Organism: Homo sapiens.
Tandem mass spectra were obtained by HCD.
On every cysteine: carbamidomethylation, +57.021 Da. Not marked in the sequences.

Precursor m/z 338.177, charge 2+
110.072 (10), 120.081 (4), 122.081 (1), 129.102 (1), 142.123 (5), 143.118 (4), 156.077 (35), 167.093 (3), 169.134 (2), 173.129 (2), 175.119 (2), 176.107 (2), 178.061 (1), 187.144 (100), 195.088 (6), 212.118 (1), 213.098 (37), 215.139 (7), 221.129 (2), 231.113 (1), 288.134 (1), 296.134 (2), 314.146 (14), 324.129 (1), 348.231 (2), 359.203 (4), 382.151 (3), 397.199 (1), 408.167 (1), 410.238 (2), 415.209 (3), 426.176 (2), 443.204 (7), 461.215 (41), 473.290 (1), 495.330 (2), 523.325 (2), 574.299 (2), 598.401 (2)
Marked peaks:
187.144: a(2)
461.215: y(4)
213.098: y(2)
156.077: y(1)
314.146: y(3)
110.072: imm H
443.204: y(4)-H2O
215.139: b(2)
195.088: y(2)-H2O
120.081: imm F
574.299: y(5)
296.134: y(3)-H2O
231.113: y(4)++
Plausible peptides:
1) TIFTGH | 0.98
Modifications: none
Chemical formula: C31H46N8O9
Theoretical neutral mass: 674.3388 Da
Bonds covered: 5 of 5
Protein match: Histone-binding protein RBBP4 (RBBP4, Q09028)
Protein's organism: Homo sapiens
Neutral mass: 674.339 Da
Stretches of unproven order: none